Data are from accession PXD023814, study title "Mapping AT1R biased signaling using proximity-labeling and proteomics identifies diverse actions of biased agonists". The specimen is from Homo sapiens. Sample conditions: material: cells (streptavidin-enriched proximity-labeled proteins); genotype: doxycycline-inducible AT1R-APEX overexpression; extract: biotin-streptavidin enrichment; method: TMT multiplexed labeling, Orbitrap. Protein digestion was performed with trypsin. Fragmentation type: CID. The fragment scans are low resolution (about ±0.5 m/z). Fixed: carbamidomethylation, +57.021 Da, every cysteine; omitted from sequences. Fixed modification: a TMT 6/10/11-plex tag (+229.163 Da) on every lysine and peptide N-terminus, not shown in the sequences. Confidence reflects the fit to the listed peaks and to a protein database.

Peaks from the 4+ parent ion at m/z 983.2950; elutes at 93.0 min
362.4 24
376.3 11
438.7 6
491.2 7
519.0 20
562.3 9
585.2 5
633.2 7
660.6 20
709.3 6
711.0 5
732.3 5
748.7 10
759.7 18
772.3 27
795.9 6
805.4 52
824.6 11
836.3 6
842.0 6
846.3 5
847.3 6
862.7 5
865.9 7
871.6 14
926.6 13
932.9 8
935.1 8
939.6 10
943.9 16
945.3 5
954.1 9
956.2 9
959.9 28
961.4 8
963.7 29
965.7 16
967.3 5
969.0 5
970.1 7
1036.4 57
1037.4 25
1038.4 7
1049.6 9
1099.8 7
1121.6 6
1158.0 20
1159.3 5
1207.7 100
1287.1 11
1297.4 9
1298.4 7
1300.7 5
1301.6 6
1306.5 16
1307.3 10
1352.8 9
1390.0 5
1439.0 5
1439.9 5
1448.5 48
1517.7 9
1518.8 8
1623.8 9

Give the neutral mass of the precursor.
The calculation (m/z − 1.00728) × 4 returns 3929.151 Da.

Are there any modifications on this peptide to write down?
Modifications to report: none.

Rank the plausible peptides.
VRPLLTFLPLNAQENHGLAVPTPSVPDDFADK
ID confidence: 0.99
Other possibilities: none

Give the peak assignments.
b20 2+ 1207.7, y7 1036.4, b20 3+ 805.4, b19 3+ 772.3, y7 isotope 1037.4, b19 2+ 1158.0, y7 2+ 519.0, y10 2+ 660.6, y12 2+ 759.7, b25 3+ 965.7, b22 2+ 1306.5, b22 3+ 871.6, y1 376.3, y5 824.6, b18 3+ 748.7, y6 939.6, y3 562.3, b22-H2O 2+ 1297.4, y12 1517.7, b24 3+ 932.9, y12 isotope 1518.8, y2 491.2, y10-H2O 1301.6, y4 709.3, b25-H2O 2+ 1439.0

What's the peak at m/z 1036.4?
Identity of m/z 1036.4: y7 - the last 7 residues (PDDFADK), charge 1+.